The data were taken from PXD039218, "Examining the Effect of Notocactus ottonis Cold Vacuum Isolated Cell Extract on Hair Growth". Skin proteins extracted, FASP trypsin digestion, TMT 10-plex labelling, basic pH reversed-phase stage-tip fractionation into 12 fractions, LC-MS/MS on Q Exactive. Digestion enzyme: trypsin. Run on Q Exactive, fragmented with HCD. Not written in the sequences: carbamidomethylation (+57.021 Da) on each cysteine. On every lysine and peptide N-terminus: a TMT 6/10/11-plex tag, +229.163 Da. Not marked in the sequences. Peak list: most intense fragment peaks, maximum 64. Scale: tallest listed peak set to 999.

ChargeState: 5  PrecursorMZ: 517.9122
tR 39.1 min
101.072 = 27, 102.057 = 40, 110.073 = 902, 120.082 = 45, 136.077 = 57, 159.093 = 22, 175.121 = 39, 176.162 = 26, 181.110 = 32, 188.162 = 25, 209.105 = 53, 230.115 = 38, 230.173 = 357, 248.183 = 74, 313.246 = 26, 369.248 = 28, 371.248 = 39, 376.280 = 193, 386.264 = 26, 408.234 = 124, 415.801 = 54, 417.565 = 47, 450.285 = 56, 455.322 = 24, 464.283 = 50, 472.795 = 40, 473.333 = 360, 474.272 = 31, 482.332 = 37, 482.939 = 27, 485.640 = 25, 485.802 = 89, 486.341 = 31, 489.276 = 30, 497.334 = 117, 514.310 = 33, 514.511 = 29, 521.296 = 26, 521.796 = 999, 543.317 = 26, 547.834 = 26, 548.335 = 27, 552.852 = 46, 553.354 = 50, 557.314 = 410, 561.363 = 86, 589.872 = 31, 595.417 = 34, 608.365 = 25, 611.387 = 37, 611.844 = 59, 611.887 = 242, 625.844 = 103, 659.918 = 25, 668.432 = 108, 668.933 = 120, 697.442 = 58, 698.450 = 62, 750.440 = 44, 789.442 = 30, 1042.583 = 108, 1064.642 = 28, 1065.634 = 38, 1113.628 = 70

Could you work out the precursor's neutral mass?
That works out to 2584.525 Da: (m/z − 1.00728) × 5.

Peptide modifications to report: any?
No modifications to list.

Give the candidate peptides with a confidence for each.
1. RLLEGEDAHLTQYKPK - 0.99

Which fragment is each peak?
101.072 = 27 [imm Q], 102.057 = 40 [imm E], 110.073 = 902 [imm H], 120.082 = 45 [unassigned], 136.077 = 57 [imm Y], 159.093 = 22 [unassigned], 175.121 = 39 [unassigned], 176.162 = 26 [unassigned], 181.110 = 32 [int. AH-CO], 188.162 = 25 [unassigned], 209.105 = 53 [int. AH], 230.115 = 38 [int. TQ], 230.173 = 357 [cleaved tag], 248.183 = 74 [unassigned], 313.246 = 26 [unassigned], 369.248 = 28 [unassigned], 371.248 = 39 [b4++], 376.280 = 193 [y1], 386.264 = 26 [unassigned], 408.234 = 124 [unassigned], 415.801 = 54 [y3++], 417.565 = 47 [b9+++], 450.285 = 56 [unassigned], 455.322 = 24 [y2-H2O], 464.283 = 50 [b6++], 472.795 = 40 [unassigned], 473.333 = 360 [y2], 474.272 = 31 [unassigned], 482.332 = 37 [b2-NH3], 482.939 = 27 [unassigned], 485.640 = 25 [unassigned], 485.802 = 89 [unassigned], 486.341 = 31 [unassigned], 489.276 = 30 [unassigned], 497.334 = 117 [y4++], 514.310 = 33 [p-H2O^5], 514.511 = 29 [p-NH3^5], 521.296 = 26 [unassigned], 521.796 = 999 [b7++], 543.317 = 26 [unassigned], 547.834 = 26 [unassigned], 548.335 = 27 [unassigned], 552.852 = 46 [y5-NH3++], 553.354 = 50 [y5-NH3++ isotope], 557.314 = 410 [b8++], 561.363 = 86 [y5++], 589.872 = 31 [unassigned], 595.417 = 34 [b3-NH3], 608.365 = 25 [unassigned], 611.387 = 37 [unassigned], 611.844 = 59 [unassigned], 611.887 = 242 [y6++], 625.844 = 103 [b9++], 659.918 = 25 [y7-NH3++], 668.432 = 108 [y7++], 668.933 = 120 [y7++ isotope], 697.442 = 58 [unassigned], 698.450 = 62 [unassigned], 750.440 = 44 [int. TQYK], 789.442 = 30 [unassigned], 1042.583 = 108 [b7], 1064.642 = 28 [unassigned], 1065.634 = 38 [unassigned], 1113.628 = 70 [b8]

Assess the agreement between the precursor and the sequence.
Theory gives m/z 517.9062; the error is then +11.6 ppm.

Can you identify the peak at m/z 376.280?
m/z 376.280 is labelled y1, which refers to the last residue (K), charge 1+.

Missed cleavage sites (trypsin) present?
Number missed: 1, directly after R1.